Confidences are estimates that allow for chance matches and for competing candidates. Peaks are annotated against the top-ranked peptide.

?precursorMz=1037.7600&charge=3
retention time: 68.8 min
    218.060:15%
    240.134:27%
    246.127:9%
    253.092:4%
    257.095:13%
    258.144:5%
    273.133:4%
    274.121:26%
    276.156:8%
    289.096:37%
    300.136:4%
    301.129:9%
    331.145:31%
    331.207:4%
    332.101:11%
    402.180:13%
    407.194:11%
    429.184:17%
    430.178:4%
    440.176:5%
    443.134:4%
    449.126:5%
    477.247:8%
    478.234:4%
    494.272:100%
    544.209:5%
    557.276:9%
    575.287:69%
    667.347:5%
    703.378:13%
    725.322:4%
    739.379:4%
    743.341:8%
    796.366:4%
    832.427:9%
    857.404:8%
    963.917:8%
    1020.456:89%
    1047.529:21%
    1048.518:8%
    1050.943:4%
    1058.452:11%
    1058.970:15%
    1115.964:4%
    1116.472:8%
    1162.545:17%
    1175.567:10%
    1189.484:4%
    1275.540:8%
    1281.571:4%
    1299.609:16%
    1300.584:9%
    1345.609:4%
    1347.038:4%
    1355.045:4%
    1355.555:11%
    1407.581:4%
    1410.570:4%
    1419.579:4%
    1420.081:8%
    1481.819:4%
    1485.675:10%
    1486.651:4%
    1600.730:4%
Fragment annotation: y_2 (276.156), y_3 (407.194), y_4 (478.234), y_5 (575.287), y_6 (703.378), y_7 (832.427), y_9 (1047.529), y_10 (1162.545), y_11 (1299.609), y_12 (1485.675), y_12++ (743.341), y_13 (1600.730), y_18++ (1058.452), y_19++ (1115.964), y_20++ (1189.484), y_22++ (1275.540), y_23++ (1355.555), y_25++ (1419.579), b_2 (274.121), b_3 (331.145), b_4 (402.180), y_2-H2O (258.144), y_5-H2O (557.276), y_11-H2O (1281.571), y_16-NH3++ (963.917), y_23-NH3++ (1347.038), y_25-H2O++ (1410.570), b_5-H2O (544.209), a_2 (246.127), int C[Carbamidomethyl]G (218.060), int HD (253.092), int C[Carbamidomethyl]GA (289.096), int PAM (300.136), int PAME (429.184), int C[Carbamidomethyl]GAC[Carbamidomethyl] (449.126), y_19++ 13C (1116.472), y_25++ 13C (1420.081)
Peptide: LC[Carbamidomethyl]GAC[Carbamidomethyl]GN[Deamidated]FDGDQTNDWHDSQEKPAMEK
Confidence in the match: toss-up, 55%
Alternative assignments: LC[Carbamidomethyl]GAC[Carbamidomethyl]GNFDGDQTNDWHDSQEKPAMEK as its M+1 isotope, long shot, 30%; LC[Carbamidomethyl]GAC[Carbamidomethyl]GNFDGDQTN[Deamidated]DWHDSQEKPAMEK, long shot, 5%; LC[Carbamidomethyl]GAC[Carbamidomethyl]GNFDGDQ[Deamidated]TNDWHDSQEKPAMEK, long shot, 5%
Species: Homo sapiens
Measured neutral mass: 3110.258 Da

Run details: Sample origin: Homo sapiens. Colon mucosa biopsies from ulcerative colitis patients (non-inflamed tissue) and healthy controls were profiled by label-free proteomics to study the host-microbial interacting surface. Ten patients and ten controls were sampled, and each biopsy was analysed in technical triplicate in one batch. Sample conditions: material: colon mucosa biopsy (sigmoid); clinical group: healthy control; method: nanoLC C18, Q Exactive Plus, positive DDA, label-free. The peptides result from digestion with trypsin. Fragmentation = HCD.